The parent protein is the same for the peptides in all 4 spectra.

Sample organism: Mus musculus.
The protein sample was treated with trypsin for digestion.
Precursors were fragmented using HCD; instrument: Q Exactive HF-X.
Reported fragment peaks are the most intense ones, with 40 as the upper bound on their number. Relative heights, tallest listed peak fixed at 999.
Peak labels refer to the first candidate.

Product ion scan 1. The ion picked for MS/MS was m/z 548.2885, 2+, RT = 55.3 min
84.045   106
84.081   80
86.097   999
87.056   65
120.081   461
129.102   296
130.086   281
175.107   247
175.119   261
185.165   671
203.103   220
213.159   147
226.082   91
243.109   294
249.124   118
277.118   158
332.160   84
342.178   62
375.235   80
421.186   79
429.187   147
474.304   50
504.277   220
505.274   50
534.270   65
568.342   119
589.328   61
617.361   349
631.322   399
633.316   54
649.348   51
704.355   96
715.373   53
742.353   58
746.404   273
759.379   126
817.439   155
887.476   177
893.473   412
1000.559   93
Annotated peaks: 175.12 y1 +R, 375.24 y3 +IS, 504.28 y4 +E, 617.36 y5 +I, 746.40 y6 +E, 893.47 y7 +F, 203.10 b2 +TT, 332.16 b3-H2O, 175.11 a2, 249.12 internal TF, 277.12 internal FE, 84.05 immonium E-H2O, 86.10 immonium L/I, 120.08 immonium F
Best match: TTFEIEISR [99%]
Another precursor seems to contribute: MM[+15.9949]LDDIVSR, charge 2, m/z 548.26; its peaks: 474.30 y4, 589.33 y5, 704.36 y6, 817.44 y7

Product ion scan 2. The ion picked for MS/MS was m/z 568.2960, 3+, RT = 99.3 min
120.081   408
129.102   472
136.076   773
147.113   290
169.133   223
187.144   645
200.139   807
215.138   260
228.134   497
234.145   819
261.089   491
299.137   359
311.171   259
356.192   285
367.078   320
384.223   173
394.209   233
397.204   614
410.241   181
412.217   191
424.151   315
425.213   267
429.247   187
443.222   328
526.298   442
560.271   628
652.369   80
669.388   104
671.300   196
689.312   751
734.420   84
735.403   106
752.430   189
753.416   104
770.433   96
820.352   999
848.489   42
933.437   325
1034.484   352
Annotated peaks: 147.11 y1 +K, 234.15 y2 +S, 397.20 y3 +Y, 560.27 y4 +Y, 689.31 y5 +E, 820.35 y6 +M, 933.44 y7 +L, 1034.48 y8 +T, 228.13 b2 +NL, 356.19 b3 +Q, 443.22 b4 +S, 669.39 b6 +LI, 770.43 b7 +T, 129.10 y1-H2O, 671.30 y5-H2O, 425.21 b4-H2O, 652.37 b6-NH3, 752.43 b7-H2O, 753.42 b7-NH3, 200.14 a2, 187.14 internal IT-CO, 215.14 internal IT, 261.09 internal ME, 424.15 internal MEY, 136.08 immonium Y
Best match: NLQSLITLMEYYSK [99%]

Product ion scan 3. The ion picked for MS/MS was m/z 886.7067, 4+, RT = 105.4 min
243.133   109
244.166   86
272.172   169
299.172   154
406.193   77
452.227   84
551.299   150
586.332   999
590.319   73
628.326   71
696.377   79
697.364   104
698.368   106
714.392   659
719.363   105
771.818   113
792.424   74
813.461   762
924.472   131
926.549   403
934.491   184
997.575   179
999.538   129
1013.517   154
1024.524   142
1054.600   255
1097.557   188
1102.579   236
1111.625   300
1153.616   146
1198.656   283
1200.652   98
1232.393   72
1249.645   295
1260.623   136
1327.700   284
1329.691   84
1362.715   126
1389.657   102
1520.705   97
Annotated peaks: 406.19 y4, 590.32 y6 +AL, 719.36 y7 +E, 934.49 y9 +SK, 1097.56 y10 +Y, 1260.62 y11 +Y, 1389.66 y12 +E, 1520.71 y13 +M, 924.47 y16++ +ITL, 1024.52 y18++ +SL, 452.23 b5, 551.30 b6 +V, 698.37 b7 +F, 1013.52 b10 +SLD, 628.33 b12++ +KN, 792.42 b15++ +LQS
Best match: SAVGHVFSLDKNLQSLITLMEYYSKEALGDSK [99%]

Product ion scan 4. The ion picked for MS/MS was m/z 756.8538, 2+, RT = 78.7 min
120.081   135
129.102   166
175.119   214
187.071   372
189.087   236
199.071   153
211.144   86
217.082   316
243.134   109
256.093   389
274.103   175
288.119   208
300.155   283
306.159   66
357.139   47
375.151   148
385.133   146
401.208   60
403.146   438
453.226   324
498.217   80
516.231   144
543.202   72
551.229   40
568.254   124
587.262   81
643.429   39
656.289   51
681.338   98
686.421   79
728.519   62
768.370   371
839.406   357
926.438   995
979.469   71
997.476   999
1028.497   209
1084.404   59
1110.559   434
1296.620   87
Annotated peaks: 175.12 y1 +R, 306.16 y2 +M, 453.23 y3 +F, 568.25 y4 +D, 681.34 y5 +L, 768.37 y6 +S, 839.41 y7 +A, 926.44 y8 +S, 997.48 y9 +A, 1110.56 y10 +L, 1296.62 y12 +GE, 217.08 b2 +DT, 274.10 b3 +G, 403.15 b4 +E, 516.23 b5 +L, 587.26 b6 +A, 551.23 y4-NH3, 979.47 y9-H2O, 199.07 b2-H2O, 256.09 b3-H2O, 385.13 b4-H2O, 498.22 b5-H2O, 656.29 b7-H2O, 189.09 a2, 375.15 a4, 187.07 internal GE, 243.13 internal EL, 288.12 internal TGE, 300.16 internal GEL, 120.08 immonium F
Best match: DTGELASASLDFMR [99%]

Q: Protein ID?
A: Protein virilizer homolog (Virma, A2AIV2).